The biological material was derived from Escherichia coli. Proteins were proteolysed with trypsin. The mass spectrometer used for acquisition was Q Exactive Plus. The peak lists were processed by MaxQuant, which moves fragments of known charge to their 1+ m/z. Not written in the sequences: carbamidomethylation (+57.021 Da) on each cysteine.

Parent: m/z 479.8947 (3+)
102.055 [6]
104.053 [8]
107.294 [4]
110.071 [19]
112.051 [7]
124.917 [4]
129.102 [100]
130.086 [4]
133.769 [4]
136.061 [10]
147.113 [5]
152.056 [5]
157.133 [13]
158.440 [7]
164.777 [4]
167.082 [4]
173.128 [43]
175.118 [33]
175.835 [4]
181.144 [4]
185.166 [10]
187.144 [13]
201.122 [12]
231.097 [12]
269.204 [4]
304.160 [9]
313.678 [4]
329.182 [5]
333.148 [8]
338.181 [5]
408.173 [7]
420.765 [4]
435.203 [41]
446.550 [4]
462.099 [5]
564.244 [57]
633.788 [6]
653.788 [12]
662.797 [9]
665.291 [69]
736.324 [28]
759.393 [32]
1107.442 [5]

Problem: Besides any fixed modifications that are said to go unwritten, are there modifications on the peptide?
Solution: Negative.

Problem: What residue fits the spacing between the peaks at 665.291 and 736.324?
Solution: Spacing 71.033 -> alanine (A), residue mass 71.037.

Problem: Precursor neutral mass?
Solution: 1436.662 Da, found by subtracting 1.00728 from the m/z and multiplying the difference by 3.

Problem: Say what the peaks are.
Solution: y(1) (175.118) | y(2) (304.160) | y(3) (435.203) | y(4) (564.244) | y(5) (665.291) | y(5)++ (333.148) | y(6) (736.324) | y(11)++ (662.797) | y(9)-H2O (1107.442) | y(11)-H2O++ (653.788) | a(2) (157.133) | internal TE (231.097) | internal AKE (329.182) | immonium E (102.055) | immonium M (104.053)

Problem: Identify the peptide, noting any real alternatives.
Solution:
#1 IAKEEMATEMER | confident

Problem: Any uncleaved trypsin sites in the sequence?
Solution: The missed-cleavage count is 1, with no cut after K3.